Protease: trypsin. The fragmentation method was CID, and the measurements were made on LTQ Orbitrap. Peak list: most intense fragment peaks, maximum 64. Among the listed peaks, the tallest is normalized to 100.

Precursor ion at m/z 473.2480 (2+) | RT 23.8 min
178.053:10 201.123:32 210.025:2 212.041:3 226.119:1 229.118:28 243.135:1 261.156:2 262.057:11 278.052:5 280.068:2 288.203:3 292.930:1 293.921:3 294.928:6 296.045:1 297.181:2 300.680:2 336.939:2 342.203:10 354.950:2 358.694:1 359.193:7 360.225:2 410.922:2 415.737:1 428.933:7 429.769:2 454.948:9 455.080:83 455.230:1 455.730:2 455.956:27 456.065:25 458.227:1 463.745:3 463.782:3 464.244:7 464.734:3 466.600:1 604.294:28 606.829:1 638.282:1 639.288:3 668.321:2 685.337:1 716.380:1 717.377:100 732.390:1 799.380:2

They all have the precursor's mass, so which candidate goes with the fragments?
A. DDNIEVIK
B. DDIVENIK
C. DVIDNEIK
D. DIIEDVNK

D
Matches (b and y ions) = 2 for A, 2 for B, 2 for C and 10 for D.

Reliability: 0.98
Fragment assignments: {"201.123": "a2", "229.118": "b2", "243.135": "internal-IE", "261.156": "y2", "342.203": "b3", "359.193": "y6^2", "360.225": "y3", "415.737": "y7^2", "458.227": "y4-NH3", "464.244": "precursor-H2O^2", "464.734": "precursor-NH3^2", "604.294": "y5", "685.337": "b6", "717.377": "y6", "799.380": "b7"}